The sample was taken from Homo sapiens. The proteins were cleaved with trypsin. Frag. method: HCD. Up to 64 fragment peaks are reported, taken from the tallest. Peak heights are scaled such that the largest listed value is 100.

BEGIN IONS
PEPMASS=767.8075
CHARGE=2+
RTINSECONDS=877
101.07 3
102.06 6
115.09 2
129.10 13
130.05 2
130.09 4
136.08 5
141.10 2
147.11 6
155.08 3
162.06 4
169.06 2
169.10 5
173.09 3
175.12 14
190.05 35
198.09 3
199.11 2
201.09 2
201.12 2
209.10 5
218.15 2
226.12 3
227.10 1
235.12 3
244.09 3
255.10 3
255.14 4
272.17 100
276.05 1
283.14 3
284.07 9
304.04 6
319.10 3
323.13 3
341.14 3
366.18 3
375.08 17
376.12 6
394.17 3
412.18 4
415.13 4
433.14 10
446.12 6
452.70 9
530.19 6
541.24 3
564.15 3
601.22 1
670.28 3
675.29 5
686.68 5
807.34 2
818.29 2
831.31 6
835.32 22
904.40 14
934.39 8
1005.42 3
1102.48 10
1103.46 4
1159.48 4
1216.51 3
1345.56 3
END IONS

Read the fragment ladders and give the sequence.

The precursor, m/z 767.8075 with charge state 2+, has neutral mass 1533.600 Da.

y series | from C-terminus | start H2O + H+ (19.018):
y1 175.12: +156.10 = R
y2 272.17: +97.05 = P
y 675.29: +403.12 = an unassigned stretch
y 835.32: +160.03 = C(+57.02)
y 934.39: +99.07 = V
y 1005.42: +71.03 = A
y 1102.48: +97.06 = P
y 1159.48: +57.00 = G
y 1216.51: +57.03 = G
y 1345.56: +129.05 = E
Intact peptide (MH+) less the final y ion: 189.05 = M(+15.99) with the terminal +42.01

b-ion ladder, read starting at the N-terminus, from a single proton (1.007):
b1 190.05: +189.04 = M(+15.99) with the terminal +42.01
b2 319.10: +129.05 = E
b3 376.12: +57.02 = G
b4 433.14: +57.02 = G
b5 530.19: +97.05 = P
b6 601.22: +71.03 = A

These singly charged ions give only part of the sequence: (ac)-M(ox)EGGPAVC(cam)<gap 403.12>PR.

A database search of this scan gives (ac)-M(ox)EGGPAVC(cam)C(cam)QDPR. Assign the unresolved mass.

- C(cam)QD: calculated 403.116, observed 403.12
Calculated mass 1533.601 Da; observed 1533.600 Da.

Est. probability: 0.99
Explained peaks: 101.07 is Q immonium | 102.06 is E immonium | 141.10 is int. PA-CO | 155.08 is int. GP | 162.06 is a1 | 169.10 is int. PA | 175.12 is y1 | 190.05 is b1 | 226.12 is int. GPA | 244.09 is int. QD | 255.10 is b2-CH4SO | 255.14 is y2-NH3 | 272.17 is y2 | 283.14 is int. GGPA | 319.10 is b2 | 341.14 is int. QDP | 376.12 is b3 | 415.13 is b4-H2O | 433.14 is b4 | 530.19 is b5 | 564.15 is int. C(cam)C(cam)QD | 601.22 is b6 | 675.29 is y5 | 818.29 is y6-NH3 | 835.32 is y6 | 934.39 is y7 | 1005.42 is y8 | 1102.48 is y9 | 1159.48 is y10 | 1216.51 is y11 | 1345.56 is y12